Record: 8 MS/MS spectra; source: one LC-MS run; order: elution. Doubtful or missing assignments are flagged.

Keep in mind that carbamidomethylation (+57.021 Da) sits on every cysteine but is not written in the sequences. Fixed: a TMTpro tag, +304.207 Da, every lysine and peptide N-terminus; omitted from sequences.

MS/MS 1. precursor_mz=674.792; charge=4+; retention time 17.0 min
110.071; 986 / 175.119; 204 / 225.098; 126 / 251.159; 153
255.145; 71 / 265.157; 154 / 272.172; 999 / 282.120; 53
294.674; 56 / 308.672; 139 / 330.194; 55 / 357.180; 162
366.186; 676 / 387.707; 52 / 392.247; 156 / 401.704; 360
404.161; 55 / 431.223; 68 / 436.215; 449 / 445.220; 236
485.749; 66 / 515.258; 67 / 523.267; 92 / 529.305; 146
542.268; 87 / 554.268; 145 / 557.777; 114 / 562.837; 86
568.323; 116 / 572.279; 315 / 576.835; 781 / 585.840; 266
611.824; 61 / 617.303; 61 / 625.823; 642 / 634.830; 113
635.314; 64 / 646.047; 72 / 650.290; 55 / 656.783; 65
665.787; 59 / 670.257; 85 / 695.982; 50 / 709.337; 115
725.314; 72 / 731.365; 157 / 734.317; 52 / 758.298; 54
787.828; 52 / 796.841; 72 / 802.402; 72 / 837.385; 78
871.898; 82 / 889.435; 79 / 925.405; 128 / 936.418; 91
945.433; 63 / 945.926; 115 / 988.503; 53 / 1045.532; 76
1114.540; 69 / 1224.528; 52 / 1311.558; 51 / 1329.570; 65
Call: SHSDASVGSHSSTESEHGSSS[Phospho]PR - fairly high, 85% / SHSDASVGSHSSTESEHGSS[Phospho]SPR - very low, 5% / SHSDASVGSHSSTESEHGS[Phospho]SSPR - very low, 5%
Localization is not certain.
Annotated peaks, assuming the first: immonium H at 110.071; y(1) at 175.119; int(HS) at 225.098; y(2)-NH3 at 255.145; b(2)++ at 265.157; y(2) at 272.172; int(GSH) at 282.120; b(3)++ at 308.672; b(4)-H2O++ at 357.180; b(4)++ at 366.186; b(1) at 392.247; b(5)++ at 401.704; y(7)++ at 404.161; b(6)-H2O++ at 436.215; b(6)++ at 445.220; b(7)-H2O++ at 485.749; y(5)-H3PO4 at 515.258; b(8)++ at 523.267; b(2) at 529.305; b(9)-H2O++ at 557.777; y(6)-H3PO4 at 572.279; b(10)++ at 635.314; y(6) at 670.257; y(7)-H3PO4 at 709.337; b(4) at 731.365; b(5) at 802.402; b(14)++ at 837.385; b(15)-H2O++ at 871.898; b(6) at 889.435; y(9)-H3PO4 at 925.405; b(16)-H2O++ at 936.418; b(16)++ at 945.433; b(16)++ isotope at 945.926; b(7) at 988.503; b(8) at 1045.532; b(9)-H2O at 1114.540; y(13)-H3PO4 at 1329.570

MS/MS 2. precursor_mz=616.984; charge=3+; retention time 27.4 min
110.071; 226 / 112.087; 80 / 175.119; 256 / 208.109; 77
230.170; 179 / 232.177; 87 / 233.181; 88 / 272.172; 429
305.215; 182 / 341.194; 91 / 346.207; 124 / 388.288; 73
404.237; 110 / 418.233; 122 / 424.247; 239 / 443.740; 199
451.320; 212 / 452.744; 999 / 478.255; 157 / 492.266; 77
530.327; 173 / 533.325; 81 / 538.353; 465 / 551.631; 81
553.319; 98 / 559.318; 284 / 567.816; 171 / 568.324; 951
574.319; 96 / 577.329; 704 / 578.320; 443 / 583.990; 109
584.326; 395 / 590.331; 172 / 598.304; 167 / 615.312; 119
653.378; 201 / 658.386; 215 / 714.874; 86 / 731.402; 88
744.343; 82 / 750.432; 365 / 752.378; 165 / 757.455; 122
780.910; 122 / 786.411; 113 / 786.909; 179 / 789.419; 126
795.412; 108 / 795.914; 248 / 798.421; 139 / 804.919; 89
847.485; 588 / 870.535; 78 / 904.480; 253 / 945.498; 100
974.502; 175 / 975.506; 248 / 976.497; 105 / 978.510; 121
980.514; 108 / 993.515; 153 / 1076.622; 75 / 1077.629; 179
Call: RTEGSS[Phospho]PPDSK - fairly high, 95%
Annotated peaks: immonium R-NH3 at 112.087; cleaved tag at 305.215; b(3)++ at 346.207; b(5)++ at 418.233; y(5)++ at 424.247; y(1) at 451.320; b(6)-H3PO4++ at 452.744; y(2) at 538.353; parent-H3PO4+++ at 584.326; y(3) at 653.378; b(4)-NH3 at 731.402; y(4) at 750.432; y(5) at 847.485; b(6)-H3PO4 at 904.480

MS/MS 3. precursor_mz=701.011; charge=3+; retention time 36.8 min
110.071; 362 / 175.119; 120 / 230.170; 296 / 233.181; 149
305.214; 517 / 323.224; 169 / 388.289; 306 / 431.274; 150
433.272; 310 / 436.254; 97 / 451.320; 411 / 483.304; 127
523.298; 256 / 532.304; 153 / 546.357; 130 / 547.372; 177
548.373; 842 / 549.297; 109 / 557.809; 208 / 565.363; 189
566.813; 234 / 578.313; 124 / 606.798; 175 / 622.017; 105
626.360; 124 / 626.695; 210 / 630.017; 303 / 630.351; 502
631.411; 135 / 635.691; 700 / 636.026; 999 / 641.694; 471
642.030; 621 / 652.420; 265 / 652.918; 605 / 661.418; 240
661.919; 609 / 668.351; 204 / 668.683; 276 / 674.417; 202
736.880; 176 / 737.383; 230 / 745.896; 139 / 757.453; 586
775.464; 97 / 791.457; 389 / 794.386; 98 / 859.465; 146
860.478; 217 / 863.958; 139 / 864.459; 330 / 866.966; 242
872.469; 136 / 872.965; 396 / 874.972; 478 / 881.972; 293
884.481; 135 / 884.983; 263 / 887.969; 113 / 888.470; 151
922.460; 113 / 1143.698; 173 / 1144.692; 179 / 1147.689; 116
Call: MLRRS[Phospho]DS[Phospho]PENK - fairly high, 90%
Annotated peaks: cleaved tag at 305.214; b(4)++ at 431.274; b(1) at 436.254; y(1) at 451.320; b(6)-H3PO4++ at 523.298; y(2) at 565.363; b(7)-H3PO4++ at 606.798; parent-H3PO4+++ at 668.351; parent-H3PO4+++ isotope at 668.683; y(4) at 791.457; y(5)-H3PO4 at 860.478

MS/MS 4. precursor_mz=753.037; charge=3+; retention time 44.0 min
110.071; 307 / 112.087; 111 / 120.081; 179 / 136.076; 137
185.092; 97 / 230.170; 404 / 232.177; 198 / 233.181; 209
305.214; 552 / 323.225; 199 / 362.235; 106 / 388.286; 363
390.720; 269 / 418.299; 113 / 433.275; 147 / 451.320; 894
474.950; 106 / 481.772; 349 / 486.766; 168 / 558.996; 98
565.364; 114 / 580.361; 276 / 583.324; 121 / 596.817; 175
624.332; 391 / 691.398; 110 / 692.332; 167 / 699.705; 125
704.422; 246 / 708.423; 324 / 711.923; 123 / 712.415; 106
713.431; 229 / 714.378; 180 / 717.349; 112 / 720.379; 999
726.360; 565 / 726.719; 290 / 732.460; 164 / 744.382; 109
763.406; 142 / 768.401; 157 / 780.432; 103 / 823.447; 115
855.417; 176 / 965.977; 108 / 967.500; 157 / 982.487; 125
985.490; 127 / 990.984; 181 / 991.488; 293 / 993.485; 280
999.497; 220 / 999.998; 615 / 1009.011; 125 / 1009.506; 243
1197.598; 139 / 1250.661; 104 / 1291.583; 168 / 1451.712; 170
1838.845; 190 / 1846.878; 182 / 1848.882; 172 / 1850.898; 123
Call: GFDRLS[Phospho]TEGSDQEK - high, 98%
Annotated peaks: immonium R-NH3 at 112.087; immonium F at 120.081; cleaved tag at 305.214; b(1) at 362.235; b(4)++ at 390.720; y(1) at 451.320; b(6)-H3PO4++ at 481.772; y(2) at 580.361; b(8)-H3PO4++ at 596.817; b(3) at 624.332; y(3)-NH3 at 691.398; y(3) at 708.423; parent-H3PO4+++ at 720.379; b(11)-H3PO4++ at 726.360; b(4)-NH3 at 763.406; y(11)-H3PO4++ at 768.401; b(4) at 780.432; y(4) at 823.447; y(6) at 967.500; y(8) at 1197.598; b(11)-H3PO4 at 1451.712

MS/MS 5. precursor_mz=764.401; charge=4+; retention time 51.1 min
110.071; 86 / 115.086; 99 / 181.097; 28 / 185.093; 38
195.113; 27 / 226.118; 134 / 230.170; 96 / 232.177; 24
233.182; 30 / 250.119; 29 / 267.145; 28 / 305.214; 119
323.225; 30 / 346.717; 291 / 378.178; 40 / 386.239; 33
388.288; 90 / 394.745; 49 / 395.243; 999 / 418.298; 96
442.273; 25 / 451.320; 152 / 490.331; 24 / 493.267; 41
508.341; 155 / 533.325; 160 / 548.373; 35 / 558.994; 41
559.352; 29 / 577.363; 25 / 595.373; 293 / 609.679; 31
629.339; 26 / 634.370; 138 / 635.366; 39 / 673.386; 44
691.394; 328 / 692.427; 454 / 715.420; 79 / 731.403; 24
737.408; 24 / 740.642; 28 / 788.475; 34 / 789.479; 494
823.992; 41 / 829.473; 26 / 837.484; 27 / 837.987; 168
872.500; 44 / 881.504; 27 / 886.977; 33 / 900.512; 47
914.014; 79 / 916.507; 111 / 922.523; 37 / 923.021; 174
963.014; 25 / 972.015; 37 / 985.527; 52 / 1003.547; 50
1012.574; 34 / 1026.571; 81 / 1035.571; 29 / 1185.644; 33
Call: LDTGPQS[Phospho]LSGKST[Phospho]PQPPSGK - low, 50% / LDTGPQSLS[Phospho]GKST[Phospho]PQPPSGK - very low, 30% / LDTGPQS[Phospho]LSGKS[Phospho]TPQPPSGK - very low, 10% / LDTGPQSLS[Phospho]GKS[Phospho]TPQPPSGK - very low, 5%
Localization is not certain.
Annotated peaks, assuming the first: int(PS) at 185.093; int(PP) at 195.113; int(PQ) at 226.118; cleaved tag at 305.214; y(4)++ at 346.717; y(5)-H2O++ at 386.239; y(5)++ at 395.243; b(1) at 418.298; y(1) at 451.320; y(2)-H2O at 490.331; y(2) at 508.341; b(2) at 533.325; y(3)-H2O at 577.363; y(3) at 595.373; b(3) at 634.370; b(4)-H2O at 673.386; b(4) at 691.394; y(4) at 692.427; y(5) at 789.479; b(11)-H3PO4++ at 837.987; b(12)-H3PO4++ at 881.504; b(11)++ at 886.977; y(6)-NH3 at 900.512; b(6) at 916.507; b(13)-H3PO4++ at 972.015; b(7)-H3PO4 at 985.527; b(9)-H3PO4 at 1185.644

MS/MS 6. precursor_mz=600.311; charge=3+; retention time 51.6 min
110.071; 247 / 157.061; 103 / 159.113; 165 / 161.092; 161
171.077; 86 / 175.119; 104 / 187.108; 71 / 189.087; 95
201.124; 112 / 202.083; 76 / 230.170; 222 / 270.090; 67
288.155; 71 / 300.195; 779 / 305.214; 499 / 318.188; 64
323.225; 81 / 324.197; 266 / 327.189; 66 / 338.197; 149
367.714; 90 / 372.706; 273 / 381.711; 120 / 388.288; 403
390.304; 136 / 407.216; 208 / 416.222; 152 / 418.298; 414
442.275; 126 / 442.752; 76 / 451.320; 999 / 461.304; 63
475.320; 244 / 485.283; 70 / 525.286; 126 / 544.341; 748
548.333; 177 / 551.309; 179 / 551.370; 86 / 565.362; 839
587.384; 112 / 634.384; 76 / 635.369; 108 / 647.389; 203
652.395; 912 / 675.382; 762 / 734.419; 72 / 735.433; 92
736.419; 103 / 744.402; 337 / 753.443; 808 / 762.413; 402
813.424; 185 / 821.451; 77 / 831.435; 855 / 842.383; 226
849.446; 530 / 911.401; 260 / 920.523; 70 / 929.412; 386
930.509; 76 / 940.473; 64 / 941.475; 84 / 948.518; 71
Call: IGS[Phospho]MSSVTSNK - high, 99%
Annotated peaks: int(SV-CO) at 159.113; int(TS-CO) at 161.092; int(TS-H2O) at 171.077; int(SV) at 187.108; int(TS) at 189.087; int(VT) at 201.124; int(SN) at 202.083; int(SVT) at 288.155; cleaved tag at 305.214; y(3)-NH3++ at 318.188; a(1) at 390.304; b(1) at 418.298; y(1) at 451.320; b(2) at 475.320; b(3)-H3PO4 at 544.341; y(2)-NH3 at 548.333; y(2) at 565.362; y(3)-H2O at 634.384; y(3)-NH3 at 635.369; y(3) at 652.395; b(4)-H3PO4 at 675.382; y(4)-H2O at 735.433; y(4)-NH3 at 736.419; y(4) at 753.443; b(5)-H3PO4 at 762.413; b(5)-H2O at 842.383; b(6)-H3PO4 at 849.446; b(6)-H2O at 929.412; b(7)-H3PO4 at 948.518

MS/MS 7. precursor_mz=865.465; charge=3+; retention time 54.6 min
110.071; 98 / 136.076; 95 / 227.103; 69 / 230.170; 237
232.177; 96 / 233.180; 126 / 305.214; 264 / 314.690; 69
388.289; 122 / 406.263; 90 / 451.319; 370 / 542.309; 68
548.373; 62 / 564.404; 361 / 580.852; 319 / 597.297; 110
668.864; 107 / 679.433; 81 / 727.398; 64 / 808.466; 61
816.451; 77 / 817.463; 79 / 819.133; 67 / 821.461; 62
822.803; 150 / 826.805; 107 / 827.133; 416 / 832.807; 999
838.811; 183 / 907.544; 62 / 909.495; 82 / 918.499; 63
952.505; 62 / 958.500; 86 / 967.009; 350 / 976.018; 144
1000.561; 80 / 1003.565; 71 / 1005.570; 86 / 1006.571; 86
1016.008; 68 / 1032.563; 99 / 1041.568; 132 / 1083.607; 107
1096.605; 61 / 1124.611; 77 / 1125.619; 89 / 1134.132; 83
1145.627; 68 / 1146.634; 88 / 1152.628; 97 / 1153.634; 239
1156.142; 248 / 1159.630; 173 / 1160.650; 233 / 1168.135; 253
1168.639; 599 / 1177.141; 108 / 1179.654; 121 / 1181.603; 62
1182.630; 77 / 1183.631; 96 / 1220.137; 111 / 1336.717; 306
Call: TSFSLSRPSS[Phospho]PRVEDLK - fairly high, 95% / TSFSLSRPS[Phospho]SPRVEDLK - very low, 5%
Localization is not certain.
Annotated peaks, assuming the first: cleaved tag at 305.214; b(1) at 406.263; y(1) at 451.319; b(7)++ at 542.309; y(2) at 564.404; y(7)++ at 580.852; int(PRVED) at 597.297; b(10)-H3PO4++ at 668.864; y(3) at 679.433; b(4) at 727.398; y(4) at 808.466; parent-H3PO4+++ at 832.807; y(5) at 907.544; b(6)-H2O at 909.495; b(14)++ at 958.500; b(15)-H3PO4++ at 967.009; b(15)++ at 1016.008; b(7) at 1083.607; b(10)-H3PO4 at 1336.717

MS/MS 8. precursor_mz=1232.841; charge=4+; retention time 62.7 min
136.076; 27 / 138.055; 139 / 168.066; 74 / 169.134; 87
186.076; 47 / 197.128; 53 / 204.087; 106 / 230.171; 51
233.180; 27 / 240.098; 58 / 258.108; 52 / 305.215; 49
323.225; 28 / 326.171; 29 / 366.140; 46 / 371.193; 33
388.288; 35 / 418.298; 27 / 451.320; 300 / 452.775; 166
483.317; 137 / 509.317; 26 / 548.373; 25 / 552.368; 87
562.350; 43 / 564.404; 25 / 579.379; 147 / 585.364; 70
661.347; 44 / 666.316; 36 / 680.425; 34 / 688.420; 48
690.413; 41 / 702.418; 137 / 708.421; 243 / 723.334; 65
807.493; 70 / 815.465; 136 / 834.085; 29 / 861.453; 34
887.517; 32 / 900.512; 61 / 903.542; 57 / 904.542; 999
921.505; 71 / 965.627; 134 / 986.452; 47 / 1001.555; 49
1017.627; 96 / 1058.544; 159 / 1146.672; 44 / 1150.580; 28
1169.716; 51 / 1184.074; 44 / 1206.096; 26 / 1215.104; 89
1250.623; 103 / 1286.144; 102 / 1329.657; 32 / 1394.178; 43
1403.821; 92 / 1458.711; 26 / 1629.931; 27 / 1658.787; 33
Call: LKNGFPHPEPDCNPSEAASEESNS[Phospho]EIEQEIPVEQK - very low, 15% / LKNGFPHPEPDCNPSEAASEES[Phospho]NSEIEQEIPVEQK - very low, 15% / LKNGFPHPEPDCNPSEAAS[Phospho]EESNSEIEQEIPVEQK - very low, 15% / LKNGFPHPEPDCNPS[Phospho]EAASEESNSEIEQEIPVEQK - very low, 15%
Localization is not certain.
Annotated peaks, assuming the first: int(PV-CO) at 169.134; int(PV) at 197.128; int(EQ-H2O) at 240.098; int(EQ) at 258.108; cleaved tag at 305.215; int(PVE) at 326.171; int(IEQ) at 371.193; b(1) at 418.298; y(1) at 451.320; y(5)++ at 452.775; y(6)++ at 509.317; y(2)-NH3 at 562.350; y(2) at 579.379; y(3)-H2O at 690.413; y(3) at 708.421; y(4) at 807.493; y(5)-NH3 at 887.517; y(5) at 904.542; y(6) at 1017.627; y(7) at 1146.672; b(16)-NH3++ at 1206.096

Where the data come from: Sample source (organism): Homo sapiens. The sample: strain: HEC-50B; material: cells; time: 12 days culture; extract: phosphopeptides (Fe-NTA enrichment); mixed conditions: wild type and MAPK14 knockout, 2D monolayer and 3D spheroid; fraction: 4. Proteins were cut into peptides with trypsin. Data were collected with HCD fragmentation on Orbitrap Exploris 480.